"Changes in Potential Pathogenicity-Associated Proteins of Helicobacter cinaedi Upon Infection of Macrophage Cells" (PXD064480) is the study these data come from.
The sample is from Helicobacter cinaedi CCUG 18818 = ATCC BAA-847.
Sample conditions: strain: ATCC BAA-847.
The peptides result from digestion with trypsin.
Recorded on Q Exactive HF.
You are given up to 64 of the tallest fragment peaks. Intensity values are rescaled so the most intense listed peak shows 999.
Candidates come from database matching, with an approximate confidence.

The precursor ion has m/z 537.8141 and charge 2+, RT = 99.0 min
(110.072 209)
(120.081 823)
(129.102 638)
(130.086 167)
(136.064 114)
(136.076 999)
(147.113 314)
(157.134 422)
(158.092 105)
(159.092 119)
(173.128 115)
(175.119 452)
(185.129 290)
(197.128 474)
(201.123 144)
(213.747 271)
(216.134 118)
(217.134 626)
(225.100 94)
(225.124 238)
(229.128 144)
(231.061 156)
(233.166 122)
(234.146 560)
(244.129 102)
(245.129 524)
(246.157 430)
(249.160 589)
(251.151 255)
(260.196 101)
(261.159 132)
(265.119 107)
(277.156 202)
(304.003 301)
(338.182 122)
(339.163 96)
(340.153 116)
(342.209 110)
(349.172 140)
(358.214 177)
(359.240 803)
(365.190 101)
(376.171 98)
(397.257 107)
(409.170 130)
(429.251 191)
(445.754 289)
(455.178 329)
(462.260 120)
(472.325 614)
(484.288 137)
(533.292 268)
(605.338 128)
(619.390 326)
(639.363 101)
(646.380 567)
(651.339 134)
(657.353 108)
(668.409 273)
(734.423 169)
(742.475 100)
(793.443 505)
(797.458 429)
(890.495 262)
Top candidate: LAPFLALDSK
Estimated probability: 0.99
Other candidates: n/a
Mass error: +1.4 ppm
Cleavages seen: 8 of 9
Species: Helicobacter cinaedi
Residues the ladder does not order: L1-A2
Identified fragments:
F immonium: 120.081
y1-H2O: 129.102
y1-NH3: 130.086
y1: 147.113
a2: 157.134
b2: 185.129
y2-H2O: 216.134
y2: 234.146
y3: 349.172
internal PFL: 358.214
b4: 429.251
y8++: 445.754
y4: 462.260
y5: 533.292
y6: 646.380
y7: 793.443
y8: 890.495